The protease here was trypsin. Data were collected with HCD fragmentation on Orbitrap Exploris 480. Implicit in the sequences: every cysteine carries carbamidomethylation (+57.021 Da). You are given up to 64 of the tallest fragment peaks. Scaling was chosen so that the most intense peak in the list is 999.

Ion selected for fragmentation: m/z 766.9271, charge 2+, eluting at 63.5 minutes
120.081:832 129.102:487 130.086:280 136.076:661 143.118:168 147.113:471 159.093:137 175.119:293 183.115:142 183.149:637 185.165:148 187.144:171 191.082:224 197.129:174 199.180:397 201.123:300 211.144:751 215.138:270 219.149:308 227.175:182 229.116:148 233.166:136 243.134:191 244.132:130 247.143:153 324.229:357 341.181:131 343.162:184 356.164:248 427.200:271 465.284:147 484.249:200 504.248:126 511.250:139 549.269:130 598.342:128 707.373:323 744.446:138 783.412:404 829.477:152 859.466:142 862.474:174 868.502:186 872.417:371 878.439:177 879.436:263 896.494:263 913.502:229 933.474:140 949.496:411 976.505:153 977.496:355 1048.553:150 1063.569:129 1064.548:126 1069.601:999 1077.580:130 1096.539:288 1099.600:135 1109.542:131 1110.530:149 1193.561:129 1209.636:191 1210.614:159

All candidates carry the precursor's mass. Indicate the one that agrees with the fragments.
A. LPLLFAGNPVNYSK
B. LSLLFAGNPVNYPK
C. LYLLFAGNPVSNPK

The answer is A. How many b and y ions does each candidate match? 8 for A, 3 for B and 1 for C.

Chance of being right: 99%
Fragment annotation: {"147.113": "y1+", "511.250": "y4+", "707.373": "y6+", "878.439": "y8+", "1096.539": "y10+", "1209.636": "y11+", "211.144": "b2+", "324.229": "b3+", "129.102": "y1-H2O+", "130.086": "y1-NH3+", "183.149": "a2+", "120.081": "imm(F)", "136.076": "imm(Y)"}